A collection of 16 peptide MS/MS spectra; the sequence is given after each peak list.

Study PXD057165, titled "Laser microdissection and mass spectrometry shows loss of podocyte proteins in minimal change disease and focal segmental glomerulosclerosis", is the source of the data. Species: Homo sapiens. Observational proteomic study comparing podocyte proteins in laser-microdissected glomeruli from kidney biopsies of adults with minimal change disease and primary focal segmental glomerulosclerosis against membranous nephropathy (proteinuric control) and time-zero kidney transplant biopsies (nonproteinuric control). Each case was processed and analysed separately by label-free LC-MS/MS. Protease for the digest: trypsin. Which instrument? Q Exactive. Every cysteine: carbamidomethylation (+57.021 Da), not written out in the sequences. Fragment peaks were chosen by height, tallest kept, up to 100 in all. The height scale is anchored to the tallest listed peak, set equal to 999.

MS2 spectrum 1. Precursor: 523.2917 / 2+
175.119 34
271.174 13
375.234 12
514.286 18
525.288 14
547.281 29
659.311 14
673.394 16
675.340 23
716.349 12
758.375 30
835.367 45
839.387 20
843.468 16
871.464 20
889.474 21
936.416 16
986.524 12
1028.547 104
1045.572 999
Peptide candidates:
* RSEAASGVLR (90%)
Peak annotations: 175.119 y1, 673.394 y7, 889.474 y9, 659.311 b7, 758.375 b8, 871.464 b9, 271.174 y2-NH3, 843.468 a9, 514.286 p-H2O 2+, 1045.572 p

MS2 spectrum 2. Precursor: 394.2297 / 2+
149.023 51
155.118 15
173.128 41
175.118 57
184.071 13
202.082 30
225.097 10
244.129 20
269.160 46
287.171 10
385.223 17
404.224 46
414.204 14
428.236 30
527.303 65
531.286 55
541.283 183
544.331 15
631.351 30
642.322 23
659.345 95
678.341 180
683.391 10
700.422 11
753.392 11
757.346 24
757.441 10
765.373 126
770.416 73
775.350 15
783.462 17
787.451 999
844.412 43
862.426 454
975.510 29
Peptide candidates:
* SGVVNRR (90%)
Peak annotations: 175.118 y1, 544.331 y4, 700.422 y6, 244.129 b3, 428.236 y3-NH3, 527.303 y4-NH3, 683.391 y6-NH3, 385.223 p-H2O 2+, 787.451 p

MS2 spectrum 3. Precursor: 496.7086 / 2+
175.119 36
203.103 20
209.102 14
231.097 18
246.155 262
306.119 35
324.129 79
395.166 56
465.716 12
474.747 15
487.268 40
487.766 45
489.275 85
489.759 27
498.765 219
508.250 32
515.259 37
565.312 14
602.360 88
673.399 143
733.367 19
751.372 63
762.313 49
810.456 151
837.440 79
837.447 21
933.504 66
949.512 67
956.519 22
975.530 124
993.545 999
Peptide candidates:
* TESCPDGAR (90%)
Peak annotations: 175.119 y1, 246.155 y2, 515.259 y5, 762.313 y7, 231.097 b2, 203.103 a2

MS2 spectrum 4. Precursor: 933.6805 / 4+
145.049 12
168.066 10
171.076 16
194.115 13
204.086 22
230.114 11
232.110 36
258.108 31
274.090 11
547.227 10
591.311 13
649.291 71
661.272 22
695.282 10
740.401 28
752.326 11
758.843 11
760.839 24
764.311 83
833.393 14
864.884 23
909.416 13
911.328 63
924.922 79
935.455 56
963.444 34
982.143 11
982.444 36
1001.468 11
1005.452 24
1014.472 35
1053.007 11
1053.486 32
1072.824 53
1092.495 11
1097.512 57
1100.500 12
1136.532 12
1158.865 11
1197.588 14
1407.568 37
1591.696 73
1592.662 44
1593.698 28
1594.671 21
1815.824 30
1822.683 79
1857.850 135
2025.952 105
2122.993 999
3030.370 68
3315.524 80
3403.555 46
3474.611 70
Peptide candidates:
* QEASTGQSPEDHASLAPPLSPDHSSLEAKDGESGGSR (90%)
Peak annotations: 649.291 y7, 764.311 y8, 963.444 y10, 1092.495 y11, 758.843 y15 2+, 864.884 y17 2+, 1815.824 y18, 2025.952 y20, 2122.993 y21, 1097.512 y22 2+, 1197.588 y24 2+, 3030.370 y30, 1053.486 y31 3+, 3403.555 y34, 3474.611 y35, 1158.865 y35 3+, 258.108 b2, 1053.007 y21-H2O 2+, 661.272 b13-NH3 2+, 1407.568 b14-H2O, 760.839 b15-H2O 2+, 1591.696 b16-H2O, 1592.662 b16-NH3, 230.114 a2

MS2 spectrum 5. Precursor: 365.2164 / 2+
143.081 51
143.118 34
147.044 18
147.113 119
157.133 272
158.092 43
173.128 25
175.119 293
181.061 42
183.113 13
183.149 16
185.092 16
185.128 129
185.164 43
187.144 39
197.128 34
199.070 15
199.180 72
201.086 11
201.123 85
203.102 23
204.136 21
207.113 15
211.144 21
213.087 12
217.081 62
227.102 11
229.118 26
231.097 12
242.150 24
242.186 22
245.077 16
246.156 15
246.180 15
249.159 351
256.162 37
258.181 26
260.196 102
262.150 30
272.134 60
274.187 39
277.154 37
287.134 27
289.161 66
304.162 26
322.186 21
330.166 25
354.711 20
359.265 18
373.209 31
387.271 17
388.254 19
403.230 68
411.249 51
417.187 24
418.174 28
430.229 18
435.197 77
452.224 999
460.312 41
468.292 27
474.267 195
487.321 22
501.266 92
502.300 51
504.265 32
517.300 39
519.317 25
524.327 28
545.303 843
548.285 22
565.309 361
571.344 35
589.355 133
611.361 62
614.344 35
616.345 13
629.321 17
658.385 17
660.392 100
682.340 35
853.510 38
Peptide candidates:
* ALAAVER (99%)
Peak annotations: 175.119 y1, 304.162 y2, 403.230 y3, 474.267 y4, 545.303 y5, 658.385 y6, 185.128 b2, 256.162 b3, 158.092 y1-NH3, 287.134 y2-NH3, 157.133 a2, 242.150 int. AAV

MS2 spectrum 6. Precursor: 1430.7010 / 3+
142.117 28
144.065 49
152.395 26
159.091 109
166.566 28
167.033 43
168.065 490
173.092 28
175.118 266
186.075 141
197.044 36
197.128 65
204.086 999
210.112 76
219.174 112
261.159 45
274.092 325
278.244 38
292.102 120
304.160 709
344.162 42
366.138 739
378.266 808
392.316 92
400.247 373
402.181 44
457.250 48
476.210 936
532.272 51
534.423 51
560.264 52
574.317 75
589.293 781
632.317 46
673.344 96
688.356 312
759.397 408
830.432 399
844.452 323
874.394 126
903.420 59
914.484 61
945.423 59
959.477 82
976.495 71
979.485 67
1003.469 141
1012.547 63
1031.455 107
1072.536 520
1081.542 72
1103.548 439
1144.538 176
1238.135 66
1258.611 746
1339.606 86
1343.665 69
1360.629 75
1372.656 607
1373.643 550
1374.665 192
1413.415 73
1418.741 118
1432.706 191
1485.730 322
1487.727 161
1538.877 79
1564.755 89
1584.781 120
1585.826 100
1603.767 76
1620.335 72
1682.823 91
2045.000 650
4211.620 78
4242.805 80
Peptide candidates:
* FLEALQAACVPVM[+15.9949]LSNGWELPFSEVINWNQAAVIGDER (90%)
Peak annotations: 175.118 y1, 304.160 y2, 476.210 y4, 589.293 y5, 688.356 y6, 759.397 y7, 830.432 y8, 1072.536 y10, 1258.611 y11, 1372.656 y12, 1485.730 y13, 2045.000 y18, 261.159 b2, 574.317 b5, 844.452 b8, 1103.548 b10, 197.128 int. VP, 344.162 int. PVM[+15.9949], 402.181 int. AACV, 159.091 imm W

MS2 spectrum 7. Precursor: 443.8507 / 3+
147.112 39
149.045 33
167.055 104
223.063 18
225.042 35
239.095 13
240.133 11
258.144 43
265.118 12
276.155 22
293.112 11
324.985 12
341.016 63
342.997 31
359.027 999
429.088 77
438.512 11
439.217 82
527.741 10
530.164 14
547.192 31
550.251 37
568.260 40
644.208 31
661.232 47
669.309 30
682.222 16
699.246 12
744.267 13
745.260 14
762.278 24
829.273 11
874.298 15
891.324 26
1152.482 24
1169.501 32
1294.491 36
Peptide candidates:
* CDRDNTEYEK (99%)
Peak annotations: 147.112 y1, 276.155 y2, 439.217 y3, 568.260 y4, 669.309 y5, 527.741 y8 2+, 1169.501 y9, 547.192 b4, 661.232 b5, 762.278 b6, 891.324 b7, 258.144 y2-H2O, 550.251 y4-H2O, 1152.482 y9-NH3, 530.164 b4-NH3, 644.208 b5-NH3, 744.267 b6-H2O, 745.260 b6-NH3, 874.298 b7-NH3

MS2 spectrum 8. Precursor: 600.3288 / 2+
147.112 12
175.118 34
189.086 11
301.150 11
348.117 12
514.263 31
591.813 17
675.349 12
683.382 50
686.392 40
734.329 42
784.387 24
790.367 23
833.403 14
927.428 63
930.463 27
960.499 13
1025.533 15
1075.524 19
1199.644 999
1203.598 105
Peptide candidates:
* LREDAAQLQR (90%)
Peak annotations: 175.118 y1, 686.392 y6, 930.463 y8, 514.263 b4, 784.387 b7, 1025.533 b9, 591.813 p-NH3 2+, 1199.644 p

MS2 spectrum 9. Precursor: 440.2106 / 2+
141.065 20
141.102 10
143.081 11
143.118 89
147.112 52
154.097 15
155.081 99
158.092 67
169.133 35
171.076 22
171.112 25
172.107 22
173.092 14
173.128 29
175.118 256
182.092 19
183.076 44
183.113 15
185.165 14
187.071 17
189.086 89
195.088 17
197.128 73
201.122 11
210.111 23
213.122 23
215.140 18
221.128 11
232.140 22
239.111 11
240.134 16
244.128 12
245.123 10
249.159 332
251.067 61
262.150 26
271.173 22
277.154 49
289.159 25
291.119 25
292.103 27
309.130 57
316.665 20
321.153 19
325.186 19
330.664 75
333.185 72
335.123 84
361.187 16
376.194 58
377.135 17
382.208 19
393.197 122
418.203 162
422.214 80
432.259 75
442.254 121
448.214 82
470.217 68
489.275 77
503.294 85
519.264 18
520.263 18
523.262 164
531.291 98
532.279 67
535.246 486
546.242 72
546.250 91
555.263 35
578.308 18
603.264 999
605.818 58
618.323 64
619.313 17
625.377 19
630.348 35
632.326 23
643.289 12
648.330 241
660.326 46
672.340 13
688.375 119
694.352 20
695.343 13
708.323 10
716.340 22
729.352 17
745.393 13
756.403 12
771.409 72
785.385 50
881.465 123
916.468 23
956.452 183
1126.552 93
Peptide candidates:
* YIGPCGGR (99%)
Peak annotations: 175.118 y1, 232.140 y2, 289.159 y3, 546.242 y5, 603.264 y6, 716.340 y7, 277.154 b2, 158.092 y1-NH3, 249.159 a2

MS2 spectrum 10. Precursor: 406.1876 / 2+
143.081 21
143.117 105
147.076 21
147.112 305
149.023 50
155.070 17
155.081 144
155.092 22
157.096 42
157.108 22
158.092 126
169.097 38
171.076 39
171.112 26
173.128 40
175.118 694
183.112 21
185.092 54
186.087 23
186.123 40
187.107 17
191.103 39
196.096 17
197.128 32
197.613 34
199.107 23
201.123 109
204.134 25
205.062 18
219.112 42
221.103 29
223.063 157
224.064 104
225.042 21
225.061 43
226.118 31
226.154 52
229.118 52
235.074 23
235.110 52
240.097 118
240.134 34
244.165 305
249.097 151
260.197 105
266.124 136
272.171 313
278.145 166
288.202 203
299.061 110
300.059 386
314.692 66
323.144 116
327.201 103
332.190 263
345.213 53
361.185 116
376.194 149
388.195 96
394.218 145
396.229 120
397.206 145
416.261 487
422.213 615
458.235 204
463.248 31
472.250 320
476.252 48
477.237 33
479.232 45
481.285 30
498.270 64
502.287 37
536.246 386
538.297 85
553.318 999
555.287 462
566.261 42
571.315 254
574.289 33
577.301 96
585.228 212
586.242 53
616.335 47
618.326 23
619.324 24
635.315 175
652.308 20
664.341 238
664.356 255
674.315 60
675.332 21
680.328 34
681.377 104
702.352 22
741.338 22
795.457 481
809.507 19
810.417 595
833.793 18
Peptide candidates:
* M[+15.9949]STMTPK (90%)
Peak annotations: 147.112 y1, 244.165 y2, 345.213 y3, 476.252 y4, 577.301 y5, 235.074 b2, 226.154 y2-H2O, 327.201 y3-H2O, 171.076 b2-CH4SO

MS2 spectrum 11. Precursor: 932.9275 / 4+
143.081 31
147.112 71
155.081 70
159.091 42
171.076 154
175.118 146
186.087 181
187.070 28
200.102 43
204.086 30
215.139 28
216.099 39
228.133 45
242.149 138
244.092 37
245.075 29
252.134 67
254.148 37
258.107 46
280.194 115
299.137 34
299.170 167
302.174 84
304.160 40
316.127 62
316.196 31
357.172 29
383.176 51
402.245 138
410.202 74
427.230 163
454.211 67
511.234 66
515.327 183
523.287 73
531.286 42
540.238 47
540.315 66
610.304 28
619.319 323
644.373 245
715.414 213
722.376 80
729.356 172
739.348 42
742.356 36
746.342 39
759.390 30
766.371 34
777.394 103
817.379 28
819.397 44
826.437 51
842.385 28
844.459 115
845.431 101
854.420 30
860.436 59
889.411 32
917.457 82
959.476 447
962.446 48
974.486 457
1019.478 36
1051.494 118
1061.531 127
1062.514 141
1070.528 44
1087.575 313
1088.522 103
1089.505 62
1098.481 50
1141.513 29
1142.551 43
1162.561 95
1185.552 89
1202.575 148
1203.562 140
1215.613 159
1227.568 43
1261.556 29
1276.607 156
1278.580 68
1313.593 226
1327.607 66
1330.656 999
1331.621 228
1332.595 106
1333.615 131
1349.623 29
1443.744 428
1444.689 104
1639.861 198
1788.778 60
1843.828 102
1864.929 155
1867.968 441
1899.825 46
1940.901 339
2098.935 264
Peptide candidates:
* WEDTVEKDQELAQESPPGMAGVENEDEAELNLR (90%)
Peak annotations: 175.118 y1, 402.245 y3, 515.327 y4, 644.373 y5, 715.414 y6, 844.459 y7, 959.476 y8, 1088.522 y9, 1202.575 y10, 1331.621 y11, 1843.828 y17, 1940.901 y18, 316.127 b2, 1788.778 b15, 826.437 y7-H2O, 1070.528 y9-H2O, 1185.552 y10-NH3, 1313.593 y11-H2O, 962.446 y18-NH3 2+, 842.385 b14-H2O 2+, 1141.513 b21-NH3 2+, 228.133 int. AGV, 252.134 int. PPG, 383.176 int. PPGM, 454.211 int. PPGMA, 511.234 int. PPGMAG, 159.091 imm W

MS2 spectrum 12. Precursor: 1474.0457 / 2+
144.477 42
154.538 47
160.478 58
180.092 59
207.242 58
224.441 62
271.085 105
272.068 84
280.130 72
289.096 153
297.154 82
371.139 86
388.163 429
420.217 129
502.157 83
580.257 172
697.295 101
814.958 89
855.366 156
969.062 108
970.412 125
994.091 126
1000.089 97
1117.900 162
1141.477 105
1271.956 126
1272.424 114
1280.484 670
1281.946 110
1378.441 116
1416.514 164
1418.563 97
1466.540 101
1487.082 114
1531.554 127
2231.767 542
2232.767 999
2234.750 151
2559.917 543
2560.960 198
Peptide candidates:
* QCVPTEPCEDAEDDCGNDFQCSTGR (90%)
Peak annotations: 420.217 y4, 580.257 y5, 855.366 y7, 970.412 y8, 1141.477 y10, 2232.767 y19, 2559.917 y22, 1280.484 y22 2+, 289.096 b2, 388.163 b3, 1416.514 b12, 1531.554 b13, 1271.956 y22-NH3 2+, 271.085 b2-H2O, 272.068 b2-NH3, 371.139 b3-NH3, 697.295 b6-H2O, 502.157 int. PCED

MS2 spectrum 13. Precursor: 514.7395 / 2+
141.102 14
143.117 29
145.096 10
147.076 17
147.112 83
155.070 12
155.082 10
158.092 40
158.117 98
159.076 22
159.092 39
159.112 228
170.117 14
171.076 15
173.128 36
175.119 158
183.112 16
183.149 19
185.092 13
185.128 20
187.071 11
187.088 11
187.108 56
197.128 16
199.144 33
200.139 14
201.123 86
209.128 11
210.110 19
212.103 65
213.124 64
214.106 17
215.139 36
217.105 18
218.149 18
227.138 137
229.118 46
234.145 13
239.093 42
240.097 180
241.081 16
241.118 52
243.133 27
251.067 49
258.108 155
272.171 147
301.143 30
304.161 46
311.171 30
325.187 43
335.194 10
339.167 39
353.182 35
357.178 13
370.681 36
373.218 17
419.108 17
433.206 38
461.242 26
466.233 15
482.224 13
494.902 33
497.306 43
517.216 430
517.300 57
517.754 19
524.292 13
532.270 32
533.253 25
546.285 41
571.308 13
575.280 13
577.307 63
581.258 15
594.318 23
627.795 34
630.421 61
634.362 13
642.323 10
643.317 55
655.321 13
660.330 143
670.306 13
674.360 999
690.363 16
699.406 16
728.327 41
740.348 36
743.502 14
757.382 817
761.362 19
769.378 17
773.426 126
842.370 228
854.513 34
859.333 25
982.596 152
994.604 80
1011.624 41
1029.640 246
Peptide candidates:
* SVNFDMTSK (90%)
Peak annotations: 147.112 y1, 234.145 y2, 335.194 y3, 466.233 y4, 581.258 y5, 728.327 y6, 842.370 y7, 187.108 b2, 159.112 a2

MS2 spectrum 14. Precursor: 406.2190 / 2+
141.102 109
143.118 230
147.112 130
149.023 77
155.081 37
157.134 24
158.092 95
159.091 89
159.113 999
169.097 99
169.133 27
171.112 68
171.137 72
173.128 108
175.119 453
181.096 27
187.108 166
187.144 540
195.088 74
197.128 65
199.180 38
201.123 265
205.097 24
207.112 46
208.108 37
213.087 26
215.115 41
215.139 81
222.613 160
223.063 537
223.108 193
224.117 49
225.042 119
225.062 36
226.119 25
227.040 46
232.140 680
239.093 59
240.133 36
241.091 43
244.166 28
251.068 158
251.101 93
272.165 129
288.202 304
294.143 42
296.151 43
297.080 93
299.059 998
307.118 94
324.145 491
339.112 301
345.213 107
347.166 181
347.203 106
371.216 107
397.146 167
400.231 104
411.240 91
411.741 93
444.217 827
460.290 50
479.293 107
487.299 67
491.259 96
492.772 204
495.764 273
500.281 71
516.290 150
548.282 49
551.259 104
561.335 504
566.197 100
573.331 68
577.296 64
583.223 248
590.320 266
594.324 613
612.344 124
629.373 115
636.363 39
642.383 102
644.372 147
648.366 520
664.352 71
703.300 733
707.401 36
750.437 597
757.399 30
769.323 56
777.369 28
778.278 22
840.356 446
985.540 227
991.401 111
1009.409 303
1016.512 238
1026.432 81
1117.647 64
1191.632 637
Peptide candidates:
* YSTLTAR (90%)
Peak annotations: 175.119 y1, 347.203 y3, 460.290 y4, 561.335 y5, 648.366 y6, 251.101 b2, 158.092 y1-NH3, 272.165 y5-H2O 2+, 223.108 a2

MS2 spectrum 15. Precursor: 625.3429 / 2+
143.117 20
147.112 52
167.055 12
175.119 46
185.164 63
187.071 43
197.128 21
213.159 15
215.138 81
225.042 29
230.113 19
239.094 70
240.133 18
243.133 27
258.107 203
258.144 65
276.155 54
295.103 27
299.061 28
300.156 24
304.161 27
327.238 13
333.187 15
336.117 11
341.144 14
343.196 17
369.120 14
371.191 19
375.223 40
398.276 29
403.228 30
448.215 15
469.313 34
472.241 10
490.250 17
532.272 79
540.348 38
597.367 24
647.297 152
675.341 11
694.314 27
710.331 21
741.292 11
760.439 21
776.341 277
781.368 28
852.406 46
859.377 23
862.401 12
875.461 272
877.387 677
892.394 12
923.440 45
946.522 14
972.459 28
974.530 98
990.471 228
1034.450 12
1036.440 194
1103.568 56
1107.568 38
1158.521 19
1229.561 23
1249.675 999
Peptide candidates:
* VGFEVEKKGEK (90%)
Peak annotations: 147.112 y1, 276.155 y2, 946.522 y8, 304.161 b3, 532.272 b5, 974.530 b9, 1103.568 b10, 258.144 y2-H2O, 1249.675 p

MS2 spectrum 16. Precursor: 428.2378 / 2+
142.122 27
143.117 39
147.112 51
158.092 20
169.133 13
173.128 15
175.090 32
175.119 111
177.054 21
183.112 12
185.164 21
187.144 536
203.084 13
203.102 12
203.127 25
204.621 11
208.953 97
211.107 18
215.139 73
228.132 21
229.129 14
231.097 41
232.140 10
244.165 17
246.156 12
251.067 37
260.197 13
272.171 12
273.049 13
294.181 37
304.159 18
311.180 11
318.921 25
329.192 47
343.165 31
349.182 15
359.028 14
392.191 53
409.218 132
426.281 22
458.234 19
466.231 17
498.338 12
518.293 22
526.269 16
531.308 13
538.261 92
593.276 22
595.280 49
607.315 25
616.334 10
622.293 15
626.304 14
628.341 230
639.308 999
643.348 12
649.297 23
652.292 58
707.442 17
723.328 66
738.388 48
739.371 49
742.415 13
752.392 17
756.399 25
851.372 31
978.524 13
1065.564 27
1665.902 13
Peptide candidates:
* VQGLEGPR (99%)
Peak annotations: 175.119 y1, 272.171 y2, 329.192 y3, 458.234 y4, 628.341 y6, 756.399 y7, 228.132 b2, 158.092 y1-NH3, 311.180 y3-H2O, 738.388 y7-H2O, 739.371 y7-NH3, 211.107 b2-NH3